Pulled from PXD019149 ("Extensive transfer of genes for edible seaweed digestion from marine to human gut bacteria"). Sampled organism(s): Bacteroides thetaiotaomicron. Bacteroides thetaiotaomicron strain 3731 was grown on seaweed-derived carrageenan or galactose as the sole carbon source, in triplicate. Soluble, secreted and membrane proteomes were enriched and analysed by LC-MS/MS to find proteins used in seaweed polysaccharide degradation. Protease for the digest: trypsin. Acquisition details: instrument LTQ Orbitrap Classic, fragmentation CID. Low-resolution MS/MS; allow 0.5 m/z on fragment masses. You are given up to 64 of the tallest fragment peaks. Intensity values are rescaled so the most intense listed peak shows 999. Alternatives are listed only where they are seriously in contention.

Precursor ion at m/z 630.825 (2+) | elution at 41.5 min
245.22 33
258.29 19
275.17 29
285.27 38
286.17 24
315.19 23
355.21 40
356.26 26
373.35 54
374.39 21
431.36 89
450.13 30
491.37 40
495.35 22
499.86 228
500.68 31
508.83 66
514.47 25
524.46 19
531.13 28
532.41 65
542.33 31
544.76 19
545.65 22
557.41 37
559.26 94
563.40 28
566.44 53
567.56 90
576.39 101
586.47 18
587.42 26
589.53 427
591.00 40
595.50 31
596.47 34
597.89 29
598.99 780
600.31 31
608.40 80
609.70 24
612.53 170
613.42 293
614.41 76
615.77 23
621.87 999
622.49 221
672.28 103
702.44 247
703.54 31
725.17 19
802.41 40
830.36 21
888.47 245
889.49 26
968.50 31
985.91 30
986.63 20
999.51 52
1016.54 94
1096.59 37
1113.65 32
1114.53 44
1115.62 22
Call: M[Oxidation]PQWLGTGVQK
Confidence: confident, 99%
Mods: oxidation on M1 | Formula: C56H89N15O16S | Monoisotopic mass: 1259.6332 Da | Bond coverage: 9 of 10 | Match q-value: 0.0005 | Measured neutral mass: 1259.635 Da | Order not shown by the fragments: G8-V9
Assignments: b2 245.22, y2 275.17, b3-H2O 355.21, b3 373.35, y4 431.36, y9-H2O++ 499.86, y9++ 508.83, y5-H2O 514.47, y5 532.41, b4-NH3 542.33, b4 559.26, y6 589.53, precursor-H2O++ 621.87, b5 672.28, y7 702.44, y7 isotope 703.54, a7 802.41, b7 830.36, y8 888.47, y8 isotope 889.49, b9-H2O 968.50, b9 986.63, y9-NH3 999.51, y9 1016.54, y10 1113.65, b10 1114.53, b10 isotope 1115.62